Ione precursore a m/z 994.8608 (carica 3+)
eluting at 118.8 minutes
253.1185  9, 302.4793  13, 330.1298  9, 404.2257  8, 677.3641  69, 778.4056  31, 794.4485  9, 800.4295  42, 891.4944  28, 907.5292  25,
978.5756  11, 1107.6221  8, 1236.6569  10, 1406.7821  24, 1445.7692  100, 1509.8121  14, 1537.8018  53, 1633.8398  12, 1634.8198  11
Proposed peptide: AARPVVEAIAEELGMPTENLLTPEYLR (confidence 90%)
Elemental formula: C132H216N34O42S; Calculated monoisotopic mass: 2981.5532 Da; Matched intensity: 83%; Bond coverage: 11 of 26; Residues the ladder does not order: A1-A8, P16-L20, P23-R27
What each peak is:
677.3641 y5
778.4056 y6
891.4944 y7
1445.7692 y12
1633.8398 y14
794.4485 b8
907.5292 b9
978.5756 b10
1107.6221 b11
1236.6569 b12
1406.7821 b14
1537.8018 b15
1509.8121 a15
330.1298 internal-AEE

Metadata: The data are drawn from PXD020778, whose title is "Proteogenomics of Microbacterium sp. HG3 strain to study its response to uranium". Sample from Microbacterium sp. Experimental condition: strain: HG3. enzyme=trypsin. The mass spectrometer used for acquisition was Q Exactive HF.